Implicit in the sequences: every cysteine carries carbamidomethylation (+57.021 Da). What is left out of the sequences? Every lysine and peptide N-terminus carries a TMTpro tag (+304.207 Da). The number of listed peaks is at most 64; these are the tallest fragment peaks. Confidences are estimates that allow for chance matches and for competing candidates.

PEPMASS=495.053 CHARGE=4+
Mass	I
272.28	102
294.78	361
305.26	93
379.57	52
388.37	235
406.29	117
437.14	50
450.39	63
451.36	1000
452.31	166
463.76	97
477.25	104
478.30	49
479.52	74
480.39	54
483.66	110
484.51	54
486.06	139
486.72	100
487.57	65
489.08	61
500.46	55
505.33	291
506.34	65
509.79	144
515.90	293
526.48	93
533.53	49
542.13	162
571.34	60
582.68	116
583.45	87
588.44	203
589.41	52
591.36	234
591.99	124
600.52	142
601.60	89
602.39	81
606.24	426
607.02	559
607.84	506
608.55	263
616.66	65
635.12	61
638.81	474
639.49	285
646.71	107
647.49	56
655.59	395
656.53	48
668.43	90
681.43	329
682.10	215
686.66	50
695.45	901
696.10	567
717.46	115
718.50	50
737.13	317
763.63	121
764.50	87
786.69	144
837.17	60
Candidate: TVYQVRPQLHK
Probability: 99%
Mods: only the fixed ones | Formula: C78[13C]14H151N21[15N]4O22 | Calculated monoisotopic mass: 1976.1817 Da | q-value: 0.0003 | Protein match: E3 ubiquitin/ISG15 ligase TRIM25 (Trim25, Q6P7B3) | Residues: 55-65 | Protein's organism: Rattus norvegicus | Observed mass: 1976.183 Da
Assignments: 451.36 (y1), 695.45 (b9++), 638.81 (b8++), 655.59 (y8++), 294.78 (y2++), 737.13 (y9++), 505.33 (b2), 591.36 (y7++), 588.44 (y2), 452.31 (y1 iso1), 542.13 (y6++), 786.69 (y10++), 406.29 (b1), 463.76 (y5++), 526.48 (b6++), 668.43 (b3), 506.34 (b2 iso1), 589.41 (y2 iso1)

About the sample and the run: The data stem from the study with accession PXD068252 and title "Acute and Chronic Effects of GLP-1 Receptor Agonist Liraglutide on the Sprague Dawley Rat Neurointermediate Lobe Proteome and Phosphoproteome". Material from Rattus norvegicus was analysed. Sample details: material: neurointermediate lobe of pituitary; strain: Sprague Dawley; fraction: 12. The peptides result from digestion with trypsin. Spectra from Orbitrap Fusion Lumos, fragmentation method CID. MS2 resolution: low (0.5 m/z tolerance).